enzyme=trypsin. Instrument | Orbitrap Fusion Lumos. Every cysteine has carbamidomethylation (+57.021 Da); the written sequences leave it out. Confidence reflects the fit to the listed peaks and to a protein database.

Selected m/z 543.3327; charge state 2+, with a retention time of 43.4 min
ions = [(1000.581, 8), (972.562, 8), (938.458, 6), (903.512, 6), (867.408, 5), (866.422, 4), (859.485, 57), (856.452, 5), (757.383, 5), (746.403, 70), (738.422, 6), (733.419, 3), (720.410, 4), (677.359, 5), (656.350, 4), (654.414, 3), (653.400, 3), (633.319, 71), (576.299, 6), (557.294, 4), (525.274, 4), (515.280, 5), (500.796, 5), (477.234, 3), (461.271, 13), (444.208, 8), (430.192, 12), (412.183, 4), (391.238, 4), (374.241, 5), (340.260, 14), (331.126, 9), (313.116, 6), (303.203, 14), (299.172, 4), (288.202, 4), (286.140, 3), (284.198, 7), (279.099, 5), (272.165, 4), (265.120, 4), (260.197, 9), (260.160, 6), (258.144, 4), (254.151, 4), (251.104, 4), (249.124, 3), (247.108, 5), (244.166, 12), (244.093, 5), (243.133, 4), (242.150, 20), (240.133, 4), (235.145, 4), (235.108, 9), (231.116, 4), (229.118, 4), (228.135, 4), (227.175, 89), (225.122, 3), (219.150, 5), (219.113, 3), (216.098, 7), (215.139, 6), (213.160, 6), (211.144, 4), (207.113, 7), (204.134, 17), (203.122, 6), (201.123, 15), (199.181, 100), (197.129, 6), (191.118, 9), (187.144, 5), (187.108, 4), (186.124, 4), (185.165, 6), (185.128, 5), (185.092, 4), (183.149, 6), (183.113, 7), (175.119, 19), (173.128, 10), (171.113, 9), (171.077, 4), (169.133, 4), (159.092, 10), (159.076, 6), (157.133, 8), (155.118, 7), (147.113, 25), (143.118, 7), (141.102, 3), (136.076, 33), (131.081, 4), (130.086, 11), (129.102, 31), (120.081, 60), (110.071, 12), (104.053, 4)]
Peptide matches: {"LLIIGN[Deamidated]SAVGK": 0.98}
Calculated mass: 1084.6492 Da; Observed mass: 1084.651 Da; Order taken from the database: none
Fragment annotation:
- a2, 199.181
- b2, 227.175
- y7, 633.319
- y8, 746.403
- y9, 859.485
- y1-H2O, 129.102
- y1, 147.113
- y2, 204.134
- b3, 340.260
- y3, 303.203
- y5, 461.271
- y1-NH3, 130.086
- internal GN[Deamidated]SA, 331.126
- internal IG, 171.113
- internal IIG, 284.198
- internal IG-CO, 143.118
- internal SA, 159.076
- y6, 576.299
- y4, 374.241
- y2-H2O, 186.124
- internal SAV, 258.144
- y2-NH3, 187.108
- internal AVG, 228.135
- internal SAV-H2O, 240.133
- internal SA-CO, 131.081
- internal IGN[Deamidated], 286.140